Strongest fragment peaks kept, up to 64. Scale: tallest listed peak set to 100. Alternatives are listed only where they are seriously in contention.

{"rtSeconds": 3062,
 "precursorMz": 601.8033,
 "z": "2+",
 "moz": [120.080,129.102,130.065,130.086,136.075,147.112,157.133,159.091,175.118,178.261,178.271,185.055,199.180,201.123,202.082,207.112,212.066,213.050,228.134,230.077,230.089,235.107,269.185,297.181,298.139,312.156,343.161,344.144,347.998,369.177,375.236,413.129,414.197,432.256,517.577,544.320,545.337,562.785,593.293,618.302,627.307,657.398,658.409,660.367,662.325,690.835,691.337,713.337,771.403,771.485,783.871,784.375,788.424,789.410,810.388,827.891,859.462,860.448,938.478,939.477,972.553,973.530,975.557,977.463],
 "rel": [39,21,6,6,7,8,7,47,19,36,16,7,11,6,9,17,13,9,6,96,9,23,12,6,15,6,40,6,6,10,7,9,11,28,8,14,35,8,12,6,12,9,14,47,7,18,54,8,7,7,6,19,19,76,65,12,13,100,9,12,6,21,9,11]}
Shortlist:
1. DNLAQ(deam)DLGTVR	99%
Formula: C49H83N15O20 | Monoisotopic mass: 1201.5939 Da | Intensity explained: 45% | Bond coverage: 8 of 10 | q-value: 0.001 | From protein: Glial fibrillary acidic protein (GFAP, A0A2I3NFW1) | Protein positions: 142-152 | Neutral mass: 1201.592 Da | Order not fixed by the main ion series: D1-N2, T9-V10
Ions assigned:
m/z 860.448: y8
m/z 230.077: b2
m/z 789.410: y7
m/z 660.367: y6
m/z 343.161: b3
m/z 545.337: y5
m/z 432.256: y4
m/z 973.530: y9
m/z 175.118: y1
m/z 212.066: b2-H2O
m/z 593.293: precursor-NH3 2+
m/z 414.197: b4
m/z 213.050: b2-NH3
m/z 202.082: a2
m/z 375.236: y3
m/z 771.403: y7-H2O
m/z 201.123: int(TV)
m/z 228.134: int(NL)

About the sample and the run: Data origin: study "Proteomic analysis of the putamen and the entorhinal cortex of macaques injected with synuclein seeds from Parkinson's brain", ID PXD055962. Conditions of this sample: organism: Papio (baboon). The peptides come from proteins digested with trypsin. Data were collected with HCD fragmentation on Orbitrap Fusion Lumos.